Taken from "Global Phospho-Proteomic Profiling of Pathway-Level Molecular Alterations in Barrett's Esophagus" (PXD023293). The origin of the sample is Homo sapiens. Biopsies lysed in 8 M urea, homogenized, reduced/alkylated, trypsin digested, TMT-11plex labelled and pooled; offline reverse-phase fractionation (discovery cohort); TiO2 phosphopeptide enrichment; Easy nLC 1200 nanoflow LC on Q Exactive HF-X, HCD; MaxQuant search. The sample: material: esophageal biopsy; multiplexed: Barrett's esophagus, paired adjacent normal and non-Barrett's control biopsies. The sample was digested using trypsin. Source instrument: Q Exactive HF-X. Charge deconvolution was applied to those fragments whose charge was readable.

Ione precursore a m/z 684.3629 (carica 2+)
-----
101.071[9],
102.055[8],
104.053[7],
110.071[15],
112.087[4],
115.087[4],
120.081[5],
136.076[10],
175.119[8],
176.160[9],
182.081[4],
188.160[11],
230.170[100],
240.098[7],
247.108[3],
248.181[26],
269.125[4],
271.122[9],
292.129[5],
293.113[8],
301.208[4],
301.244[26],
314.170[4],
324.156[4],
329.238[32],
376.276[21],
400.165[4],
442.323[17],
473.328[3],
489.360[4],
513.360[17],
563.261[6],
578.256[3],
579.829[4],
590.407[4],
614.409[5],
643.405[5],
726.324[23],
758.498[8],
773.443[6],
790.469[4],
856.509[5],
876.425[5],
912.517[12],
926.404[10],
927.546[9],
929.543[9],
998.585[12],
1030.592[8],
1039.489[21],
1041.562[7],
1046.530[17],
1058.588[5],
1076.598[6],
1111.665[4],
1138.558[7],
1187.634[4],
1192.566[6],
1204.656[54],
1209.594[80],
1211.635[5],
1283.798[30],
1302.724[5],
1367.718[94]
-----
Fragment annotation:
| m/z | ion |
|---|---|
| 182.081 | y1 +Y |
| 726.324 | y5 |
| 926.404 | y7 +AE |
| 1039.489 | y8 +L |
| 329.238 | b1 +(+229.16)-V |
| 442.323 | b2 +L |
| 513.360 | b3 +A |
| 773.443 | b5 +EM |
| 929.543 | b6 +R |
| 1058.588 | b7 +E |
| 292.129 | y2-H2O |
| 293.113 | y2-NH3 |
| 578.256 | y4-NH3 |
| 912.517 | b6-NH3 |
| 1041.562 | b7-NH3 |
| 301.244 | a1 |
| 1030.592 | a7 |
| 1367.718 | prec |
| 314.170 | LAE internal |
| 101.071 | immonium Q |
| 102.055 | immonium E |
| 104.053 | immonium M |
| 112.087 | immonium R-NH3 |
| 136.076 | immonium Y |
| 230.170 | whole tag |
First choice: (+229.16)-VLAEMREQY
Estimated probability: 99%
Elemental formula: C57[13C]4H99N14[15N]O18S | Calculated mass: 1366.7118 Da | Explained intensity: 51% | Neutral mass: 1366.711 Da | Specificity: one end was not made by the enzyme | Residues the ladder does not order: none